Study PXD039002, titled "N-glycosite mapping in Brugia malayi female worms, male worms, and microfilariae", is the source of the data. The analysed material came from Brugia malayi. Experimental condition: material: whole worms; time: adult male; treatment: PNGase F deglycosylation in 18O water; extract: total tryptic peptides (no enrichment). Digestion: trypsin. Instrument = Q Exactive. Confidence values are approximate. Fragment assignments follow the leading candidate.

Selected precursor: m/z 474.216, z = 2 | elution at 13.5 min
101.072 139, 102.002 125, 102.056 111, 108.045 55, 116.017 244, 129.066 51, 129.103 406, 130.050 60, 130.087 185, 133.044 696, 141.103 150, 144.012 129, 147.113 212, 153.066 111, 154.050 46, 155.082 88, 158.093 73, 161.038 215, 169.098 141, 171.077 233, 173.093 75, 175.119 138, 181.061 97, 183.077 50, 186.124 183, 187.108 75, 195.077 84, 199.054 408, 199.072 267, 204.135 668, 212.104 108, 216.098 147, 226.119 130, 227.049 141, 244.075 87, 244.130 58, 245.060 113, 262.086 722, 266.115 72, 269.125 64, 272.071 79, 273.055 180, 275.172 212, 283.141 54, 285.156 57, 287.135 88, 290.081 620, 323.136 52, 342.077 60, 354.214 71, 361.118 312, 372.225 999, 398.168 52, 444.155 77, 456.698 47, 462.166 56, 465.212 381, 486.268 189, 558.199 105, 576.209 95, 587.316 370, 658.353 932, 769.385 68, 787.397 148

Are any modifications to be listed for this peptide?
Yes. Modification(s): carbamidomethylation on C1.

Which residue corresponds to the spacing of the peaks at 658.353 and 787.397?
The separation is 129.044, consistent with glutamate (E) at residue mass 129.043.

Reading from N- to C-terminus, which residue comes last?
Lysine [K].

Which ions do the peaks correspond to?
ion	m/z
y1	147.113
y2	204.135
y3	275.172
y4	372.225
y5	486.268
y6	587.316
y7	658.353
y8	787.397
b2	290.081
b3	361.118
b4	462.166
b5	576.209
y1-18	129.103
y1-17	130.087
y2-18	186.124
y2-17	187.108
y4-18	354.214
y6-18^2+	285.156
y8-18	769.385
b2-18	272.071
b4-18	444.155
b5-18	558.199
a1	133.044
a2	262.086
p-18^2+	465.212
int(AG-28)	101.072
int(AG)	129.066
int(PA-28)	141.103
int(AT-18)	155.082
int(PA)	169.098
int(AT)	173.093
int(NP)	212.104
int(TN)	216.098
int(PAG)	226.119
int(ATN-18)	269.125
int(NPA)	283.141
int(ATN)	287.135
E immonium	102.056

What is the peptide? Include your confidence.
C[+57.0215]EATNPAGK, 0.99

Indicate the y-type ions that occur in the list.
y1, y2, y3, y4, y5, y6, y7 and y8.